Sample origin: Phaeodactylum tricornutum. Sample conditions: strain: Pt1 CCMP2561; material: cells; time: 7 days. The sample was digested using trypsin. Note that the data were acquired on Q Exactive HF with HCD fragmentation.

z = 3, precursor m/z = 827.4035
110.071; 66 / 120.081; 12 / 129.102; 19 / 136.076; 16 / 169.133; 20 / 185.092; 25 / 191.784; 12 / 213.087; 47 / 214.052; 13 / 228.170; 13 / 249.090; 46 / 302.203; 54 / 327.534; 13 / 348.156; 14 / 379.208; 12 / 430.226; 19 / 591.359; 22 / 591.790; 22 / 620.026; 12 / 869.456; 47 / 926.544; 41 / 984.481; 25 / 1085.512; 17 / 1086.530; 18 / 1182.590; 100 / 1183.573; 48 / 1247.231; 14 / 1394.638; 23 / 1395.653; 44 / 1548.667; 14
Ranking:
1. TM[+15.9949]VKPSTEPVPDPTDYDVLFGR | highly likely
Calculated mass: 2479.1941 Da | Precursor mass error: -2.2 ppm | Matched intensity: 54% | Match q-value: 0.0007 | Protein: DUF6824 domain-containing protein (PTTT1_LOCUS39682, A0A8J9TA19) | Location: 342-363 | Organism: Phaeodactylum tricornutum | Residues whose order the peaks leave open: T1-M2, K4-V10, P11-D12, Y16-D17, V18-L19, F20-R22
Interpreted peaks:
  120.081 immonium F
  136.076 immonium Y
  185.092 b2-CH4SO
  213.087 int(PD)
  228.170 int(VK)
  249.090 b2
  348.156 b3
  379.208 y3
  591.359 y5
  591.790 y10^2+
  869.456 y7
  984.481 y8
  1085.512 y9
  1086.530 b10
  1182.590 y10
  1394.638 y12